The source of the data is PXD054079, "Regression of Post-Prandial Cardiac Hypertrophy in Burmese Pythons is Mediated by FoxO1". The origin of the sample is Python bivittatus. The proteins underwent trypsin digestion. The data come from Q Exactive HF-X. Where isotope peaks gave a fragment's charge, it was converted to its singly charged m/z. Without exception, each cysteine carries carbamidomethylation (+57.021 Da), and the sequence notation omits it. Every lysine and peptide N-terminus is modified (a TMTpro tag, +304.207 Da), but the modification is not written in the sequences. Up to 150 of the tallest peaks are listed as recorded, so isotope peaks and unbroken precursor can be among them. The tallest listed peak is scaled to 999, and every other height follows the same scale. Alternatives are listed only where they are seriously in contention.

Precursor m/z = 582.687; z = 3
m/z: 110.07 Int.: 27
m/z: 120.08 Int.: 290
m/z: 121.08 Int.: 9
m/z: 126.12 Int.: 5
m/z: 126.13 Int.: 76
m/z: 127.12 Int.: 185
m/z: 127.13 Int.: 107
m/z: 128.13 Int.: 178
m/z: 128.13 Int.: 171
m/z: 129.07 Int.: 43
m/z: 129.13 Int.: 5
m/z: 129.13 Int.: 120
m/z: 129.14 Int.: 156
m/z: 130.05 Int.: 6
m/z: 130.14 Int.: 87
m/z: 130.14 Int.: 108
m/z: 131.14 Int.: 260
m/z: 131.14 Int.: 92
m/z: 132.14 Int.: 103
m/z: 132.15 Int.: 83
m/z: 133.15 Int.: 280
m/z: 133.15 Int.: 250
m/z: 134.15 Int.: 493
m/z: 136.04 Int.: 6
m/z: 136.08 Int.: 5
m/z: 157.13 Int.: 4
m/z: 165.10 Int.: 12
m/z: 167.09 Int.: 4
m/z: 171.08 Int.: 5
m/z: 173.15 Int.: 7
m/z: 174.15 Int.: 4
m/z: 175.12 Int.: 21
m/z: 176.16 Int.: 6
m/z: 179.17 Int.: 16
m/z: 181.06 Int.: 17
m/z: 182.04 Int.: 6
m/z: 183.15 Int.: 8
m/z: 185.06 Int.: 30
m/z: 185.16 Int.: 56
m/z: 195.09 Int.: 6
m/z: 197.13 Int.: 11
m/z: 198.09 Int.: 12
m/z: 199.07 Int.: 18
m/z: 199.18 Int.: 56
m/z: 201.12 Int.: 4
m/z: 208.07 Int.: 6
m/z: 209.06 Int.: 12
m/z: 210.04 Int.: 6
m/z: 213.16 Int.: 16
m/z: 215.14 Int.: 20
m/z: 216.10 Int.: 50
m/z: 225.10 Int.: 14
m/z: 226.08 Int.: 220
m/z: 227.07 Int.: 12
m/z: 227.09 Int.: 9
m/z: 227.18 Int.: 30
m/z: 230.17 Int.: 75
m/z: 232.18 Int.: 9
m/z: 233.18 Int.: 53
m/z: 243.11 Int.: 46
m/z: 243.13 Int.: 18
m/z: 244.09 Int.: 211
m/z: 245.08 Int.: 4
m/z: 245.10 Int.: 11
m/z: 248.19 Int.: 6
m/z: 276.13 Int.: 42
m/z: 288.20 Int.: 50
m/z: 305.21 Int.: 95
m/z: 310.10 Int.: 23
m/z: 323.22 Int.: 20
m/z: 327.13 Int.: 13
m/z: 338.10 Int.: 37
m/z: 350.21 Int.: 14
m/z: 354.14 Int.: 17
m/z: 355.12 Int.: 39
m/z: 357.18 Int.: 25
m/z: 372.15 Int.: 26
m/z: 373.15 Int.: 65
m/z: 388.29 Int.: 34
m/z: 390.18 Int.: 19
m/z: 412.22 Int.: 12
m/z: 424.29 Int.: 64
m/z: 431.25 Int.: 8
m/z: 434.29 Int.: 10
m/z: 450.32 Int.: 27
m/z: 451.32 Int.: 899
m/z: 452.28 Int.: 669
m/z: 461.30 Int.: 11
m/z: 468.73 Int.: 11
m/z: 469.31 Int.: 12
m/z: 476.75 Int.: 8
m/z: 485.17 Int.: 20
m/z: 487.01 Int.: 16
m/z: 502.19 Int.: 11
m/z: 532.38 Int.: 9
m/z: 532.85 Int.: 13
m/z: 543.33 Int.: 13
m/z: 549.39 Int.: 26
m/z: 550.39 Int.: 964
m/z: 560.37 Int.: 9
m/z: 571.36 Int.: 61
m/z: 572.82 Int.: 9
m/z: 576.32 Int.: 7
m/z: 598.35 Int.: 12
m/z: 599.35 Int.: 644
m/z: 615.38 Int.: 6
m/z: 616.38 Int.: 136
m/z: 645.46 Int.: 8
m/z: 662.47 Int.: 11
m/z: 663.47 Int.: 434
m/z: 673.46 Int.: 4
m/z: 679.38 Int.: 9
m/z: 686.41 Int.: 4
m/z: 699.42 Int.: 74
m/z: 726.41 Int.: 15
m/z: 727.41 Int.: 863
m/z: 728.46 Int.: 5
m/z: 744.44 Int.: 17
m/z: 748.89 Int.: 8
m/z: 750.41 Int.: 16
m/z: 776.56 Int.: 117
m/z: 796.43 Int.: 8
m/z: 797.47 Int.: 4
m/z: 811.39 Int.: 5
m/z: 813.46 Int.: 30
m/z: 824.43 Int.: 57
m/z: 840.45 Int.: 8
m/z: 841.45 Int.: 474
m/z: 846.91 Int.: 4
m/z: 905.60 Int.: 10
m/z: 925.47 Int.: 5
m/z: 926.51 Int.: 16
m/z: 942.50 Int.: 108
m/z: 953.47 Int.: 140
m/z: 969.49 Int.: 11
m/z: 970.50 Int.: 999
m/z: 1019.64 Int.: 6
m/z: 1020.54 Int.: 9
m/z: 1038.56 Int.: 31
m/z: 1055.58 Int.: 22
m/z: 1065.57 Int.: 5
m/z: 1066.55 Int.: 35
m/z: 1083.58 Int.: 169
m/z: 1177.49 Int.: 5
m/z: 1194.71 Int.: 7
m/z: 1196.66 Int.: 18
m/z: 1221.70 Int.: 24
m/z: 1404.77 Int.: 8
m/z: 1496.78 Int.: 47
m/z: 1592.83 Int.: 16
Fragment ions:
  120.08 immonium F
  121.08 immonium F M+1
  126.12 reporter ion
  126.13 reporter ion
  127.12 reporter ion
  127.13 reporter ion
  128.13 reporter ion
  128.13 reporter ion
  129.13 reporter ion
  129.13 reporter ion
  129.14 reporter ion
  130.14 reporter ion
  130.14 reporter ion
  131.14 reporter ion
  131.14 reporter ion
  132.14 reporter ion
  132.15 reporter ion
  133.15 reporter ion
  133.15 reporter ion
  134.15 reporter ion
  185.16 LV-28 internal
  199.18 LL-28 internal
  213.16 LV internal
  215.14 EL-28 internal
  216.10 NE-28 internal
  226.08 NE-18 internal
  227.09 NE-18 internal M+1
  227.18 LL internal
  243.11 QN internal
  243.13 EL internal
  244.09 NE internal
  245.10 NE internal M+1
  276.13 FQ internal
  305.21 cleaved tag
  354.14 QNE-18 internal
  357.18 NEL internal
  372.15 QNE internal
  390.18 FQN internal
  424.29 a1
  434.29 y1-17
  451.32 y1
  452.28 b1
  532.38 y2-18
  550.39 y2
  571.36 a2
  599.35 b2
  645.46 y3-18
  663.47 y3
  699.42 a3
  727.41 b3
  776.56 y4
  813.46 a4
  824.43 b4-17
  841.45 b4
  905.60 y5
  942.50 a5
  953.47 b5-17
  970.50 b5
  1019.64 y6
  1055.58 a6
  1065.57 b6-18
  1066.55 b6-17
  1083.58 b6
  1196.66 b7
First choice: FFQNELLVK (confident, 99%)
Chemical formula: C71[13C]14H134N14[15N]4O20
Calculated monoisotopic mass: 1745.0373 Da
Share of listed intensity explained: 88%
Precursor neutral mass: 1745.039 Da